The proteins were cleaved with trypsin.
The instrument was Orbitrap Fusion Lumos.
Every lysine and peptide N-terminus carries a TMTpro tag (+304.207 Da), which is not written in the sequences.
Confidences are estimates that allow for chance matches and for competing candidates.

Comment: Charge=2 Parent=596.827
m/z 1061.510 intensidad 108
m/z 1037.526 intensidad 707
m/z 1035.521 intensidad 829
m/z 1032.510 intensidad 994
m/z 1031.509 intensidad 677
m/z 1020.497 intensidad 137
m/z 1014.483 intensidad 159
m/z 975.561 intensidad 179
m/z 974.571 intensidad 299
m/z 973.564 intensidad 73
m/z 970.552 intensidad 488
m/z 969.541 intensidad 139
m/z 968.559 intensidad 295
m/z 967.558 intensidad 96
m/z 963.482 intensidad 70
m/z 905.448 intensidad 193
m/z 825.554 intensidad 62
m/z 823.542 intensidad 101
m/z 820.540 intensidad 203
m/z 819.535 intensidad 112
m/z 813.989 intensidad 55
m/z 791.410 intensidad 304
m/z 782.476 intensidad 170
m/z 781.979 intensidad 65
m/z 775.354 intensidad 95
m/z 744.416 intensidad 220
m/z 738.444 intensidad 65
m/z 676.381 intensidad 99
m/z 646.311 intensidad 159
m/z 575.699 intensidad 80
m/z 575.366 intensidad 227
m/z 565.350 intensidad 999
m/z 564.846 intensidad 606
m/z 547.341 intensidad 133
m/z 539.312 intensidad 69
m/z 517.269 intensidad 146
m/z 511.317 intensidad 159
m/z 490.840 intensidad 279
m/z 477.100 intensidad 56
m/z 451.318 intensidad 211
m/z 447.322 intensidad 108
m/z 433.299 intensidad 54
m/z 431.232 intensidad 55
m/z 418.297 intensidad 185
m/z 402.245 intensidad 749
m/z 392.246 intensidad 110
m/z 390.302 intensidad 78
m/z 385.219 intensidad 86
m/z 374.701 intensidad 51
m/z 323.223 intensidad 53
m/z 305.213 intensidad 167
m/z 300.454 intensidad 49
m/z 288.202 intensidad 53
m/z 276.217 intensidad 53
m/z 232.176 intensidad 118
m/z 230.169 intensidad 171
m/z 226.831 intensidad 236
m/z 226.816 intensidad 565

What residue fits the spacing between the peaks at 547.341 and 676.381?
The gap amounts to 129.040; the matching residue is glutamate (E) at residue mass 129.043.

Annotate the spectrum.
y3 402.25, b4 791.41, b5 905.45, b1 418.30, tag ion 305.21, y5 646.31, y4 517.27, b2 547.34, b3 676.38, y6 775.35, y3-NH3 385.22, a1 390.30, y2 288.20

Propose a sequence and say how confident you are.
IEEDNLR
Conf.: confident

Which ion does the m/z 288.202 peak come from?
m/z 288.202 is assigned as y2, that is, the last 2 residues (LR), charge 1+.

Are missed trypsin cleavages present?
No, none.

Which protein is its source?
Uncharacterized protein (Bd3664, Q6MH90), residues 29 to 35.

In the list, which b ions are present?
b1, b2, b3, b4 and b5.